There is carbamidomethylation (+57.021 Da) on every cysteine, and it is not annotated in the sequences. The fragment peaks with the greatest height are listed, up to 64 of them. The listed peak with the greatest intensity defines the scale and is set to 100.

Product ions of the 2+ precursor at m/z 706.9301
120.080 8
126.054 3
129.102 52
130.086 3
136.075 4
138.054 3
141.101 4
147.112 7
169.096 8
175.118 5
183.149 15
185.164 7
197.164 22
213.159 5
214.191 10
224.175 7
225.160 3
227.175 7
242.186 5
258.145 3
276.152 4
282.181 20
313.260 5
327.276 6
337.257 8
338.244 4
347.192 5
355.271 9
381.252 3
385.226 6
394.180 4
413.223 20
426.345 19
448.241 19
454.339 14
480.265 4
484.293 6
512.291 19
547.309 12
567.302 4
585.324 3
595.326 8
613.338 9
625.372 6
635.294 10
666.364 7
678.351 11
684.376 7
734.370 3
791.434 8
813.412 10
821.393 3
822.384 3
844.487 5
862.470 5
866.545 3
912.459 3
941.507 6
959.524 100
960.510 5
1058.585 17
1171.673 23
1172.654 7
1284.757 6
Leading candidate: KILVPALMVTAEK - 0.99
Modifications: none | Formula: C65H117N15O17S | Monoisotopic mass: 1411.8473 Da | Explained intensity: 74% | From protein: Bifunctional epoxide hydrolase 2 (Ephx2, P34914) | Location: 482-494 | Protein's organism: Mus musculus | Measured neutral mass: 1411.846 Da
Marked peaks:
mz,ion
147.112,y1
276.152,y2
347.192,y3
448.241,y4
547.309,y5
678.351,y6
791.434,y7
862.470,y8
959.524,y9
480.265,y9++
1058.585,y10
1171.673,y11
1284.757,y12
242.186,b2
355.271,b3
454.339,b4
129.102,y1-H2O
130.086,y1-NH3
258.145,y2-H2O
941.507,y9-H2O
224.175,b2-H2O
225.160,b2-NH3
337.257,b3-H2O
338.244,b3-NH3
214.191,a2
327.276,a3
426.345,a4
141.101,int. PA-CO
169.096,int. PA
185.164,int. LV-CO
213.159,int. LV
227.175,int. IL
282.181,int. PAL
381.252,int. LVPA
413.223,int. PALM
512.291,int. PALMV
613.338,int. PALMVT

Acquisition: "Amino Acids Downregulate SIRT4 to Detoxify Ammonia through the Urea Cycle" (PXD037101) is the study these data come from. Sample source (organism): Mus musculus. Experimental condition: material: liver; extract: carbamyl-lysine peptide immunoenrichment. Digested with trypsin. Instrument = Orbitrap Fusion Lumos; fragmentation = HCD.